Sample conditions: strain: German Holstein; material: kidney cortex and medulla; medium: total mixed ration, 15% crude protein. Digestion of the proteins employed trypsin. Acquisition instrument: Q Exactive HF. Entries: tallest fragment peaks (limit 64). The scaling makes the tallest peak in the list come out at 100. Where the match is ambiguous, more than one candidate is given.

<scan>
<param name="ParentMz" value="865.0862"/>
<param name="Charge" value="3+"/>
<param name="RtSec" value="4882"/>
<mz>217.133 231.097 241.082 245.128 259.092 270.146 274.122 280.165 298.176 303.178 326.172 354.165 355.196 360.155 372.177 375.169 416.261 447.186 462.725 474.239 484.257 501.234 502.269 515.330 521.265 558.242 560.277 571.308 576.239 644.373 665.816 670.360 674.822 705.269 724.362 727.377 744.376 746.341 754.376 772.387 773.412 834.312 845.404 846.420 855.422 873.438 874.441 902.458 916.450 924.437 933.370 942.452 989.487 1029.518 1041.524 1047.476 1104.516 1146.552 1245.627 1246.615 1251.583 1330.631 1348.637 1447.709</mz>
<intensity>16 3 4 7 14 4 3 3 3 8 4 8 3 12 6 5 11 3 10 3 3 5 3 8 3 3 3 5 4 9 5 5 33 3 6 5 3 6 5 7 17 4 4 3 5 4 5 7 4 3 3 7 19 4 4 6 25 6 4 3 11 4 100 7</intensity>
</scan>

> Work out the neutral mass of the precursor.
With 1.00728 as the proton mass, (m/z − 1.00728) × 3 = 2592.237 Da.

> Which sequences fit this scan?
{"EEIFGPVTC[Propionamide]VVPFDSEEEVIQR": "confident, 99%"}

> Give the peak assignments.
y2: 303.178
y3: 416.261
y4: 515.330
y5: 644.373
y6: 773.412
y7: 902.458
y8: 989.487
y9: 1104.516
y10: 1251.583
y11: 1348.637
y11^2: 674.822
y12: 1447.709
y12^2: 724.362
b2: 259.092
b3: 372.177
b7: 772.387
b8: 873.438
b9: 1047.476
b10: 1146.552
b11: 1245.627
y11-H2O: 1330.631
y11-H2O^2: 665.816
b2-H2O: 241.082
b3-H2O: 354.165
b4-H2O: 501.234
b7-H2O: 754.376
b8-H2O: 855.422
a2: 231.097
internal PF-CO: 217.133
internal PF: 245.128
internal C[Propionamide]V: 274.122
internal PVT-H2O: 280.165
internal PVT: 298.176
internal GPVT: 355.196
internal PFD: 360.155
internal VTC[Propionamide]: 375.169
internal PFDS: 447.186
internal VTC[Propionamide]V: 474.239
internal PVTC[Propionamide]VV: 670.360
internal PFDSEE: 705.269

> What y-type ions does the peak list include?
y2, y3, y4, y5, y6, y7, y8, y9, y10, y11 and y12.

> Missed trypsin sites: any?
It has none.

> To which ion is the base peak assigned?
m/z: 1348.637 | Ion: y11 | Description: the last 11 residues (PFDSEEEVIQR), charge 1+